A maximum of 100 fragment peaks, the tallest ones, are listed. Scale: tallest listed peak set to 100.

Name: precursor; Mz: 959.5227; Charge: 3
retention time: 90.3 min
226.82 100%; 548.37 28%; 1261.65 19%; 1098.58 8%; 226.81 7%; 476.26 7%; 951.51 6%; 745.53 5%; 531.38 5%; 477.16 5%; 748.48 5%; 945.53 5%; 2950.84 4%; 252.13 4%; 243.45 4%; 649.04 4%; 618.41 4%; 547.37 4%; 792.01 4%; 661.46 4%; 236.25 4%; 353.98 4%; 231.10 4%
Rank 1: (+304.21)-LISAM(+15.99)DFYPTALDAADISIPK(+304.21) 0.90
PTMs: a TMTpro tag on the N-terminus, oxidation on M5 and a TMTpro tag on K21; Mass error: -2.6 ppm; Bond coverage: 8 of 20; Measured neutral mass: 2875.546 Da; Residues the ladder does not order: L1-I2, A4-D6, P9-I17, P20-K21
Identified fragments: 548.37 [y2], 661.46 [y3], 748.48 [y4], 531.38 [b2], 618.41 [b3], 951.51 [b6], 1098.58 [b7], 1261.65 [b8]

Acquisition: The proteins had been digested by trypsin. The measurements were made on Orbitrap Fusion Lumos.